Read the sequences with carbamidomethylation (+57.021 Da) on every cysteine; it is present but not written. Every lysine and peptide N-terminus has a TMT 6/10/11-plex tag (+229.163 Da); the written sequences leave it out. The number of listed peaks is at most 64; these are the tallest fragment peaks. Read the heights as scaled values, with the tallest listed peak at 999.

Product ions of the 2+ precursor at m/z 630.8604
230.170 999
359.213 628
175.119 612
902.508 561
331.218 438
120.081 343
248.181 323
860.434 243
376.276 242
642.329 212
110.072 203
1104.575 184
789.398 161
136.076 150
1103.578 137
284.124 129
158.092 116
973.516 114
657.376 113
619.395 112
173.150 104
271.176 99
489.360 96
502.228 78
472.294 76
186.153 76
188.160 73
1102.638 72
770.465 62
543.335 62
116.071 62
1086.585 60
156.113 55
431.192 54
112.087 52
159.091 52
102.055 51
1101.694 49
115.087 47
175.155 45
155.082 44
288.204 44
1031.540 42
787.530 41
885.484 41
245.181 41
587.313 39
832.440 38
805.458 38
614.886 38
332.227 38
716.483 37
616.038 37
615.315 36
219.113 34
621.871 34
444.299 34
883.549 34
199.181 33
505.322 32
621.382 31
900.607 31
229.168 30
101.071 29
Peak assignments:
  175.12 y1
  288.20 y2
  619.40 y5
  805.46 y7
  902.51 y8
  359.21 b1
  642.33 b4
  789.40 b5
  860.43 b6
  973.52 b7
  158.09 y1-17
  271.18 y2-17
  885.48 y8-17
  331.22 a1
  832.44 a6
  155.08 int PG
  219.11 int FA
  284.12 int PGE
  431.19 int PGEF
  502.23 int PGEFA
  615.32 int PGEFAL
  102.06 imm(E)
  112.09 imm(R-17)
  120.08 imm(F)
  230.17 cleaved tag
Leading candidate: EPGEFALLR
Posterior probability: 0.99
Close rivals: none
Modified residues: only the fixed ones
Precursor error: -1.1 ppm
Matched intensity: 64%
Cleavages seen: 7 of 8
Protein match: Beta-1,4-glucuronyltransferase 1 (B4GAT1, A0A8C0SGA3)
Protein positions: 389-397
Stretches of unproven order: G3-E4

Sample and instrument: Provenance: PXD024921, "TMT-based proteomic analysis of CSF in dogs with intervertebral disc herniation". The sample was prepared from Canis lupus familiaris. Digestion of the proteins employed trypsin. Instrument | Q Exactive Plus.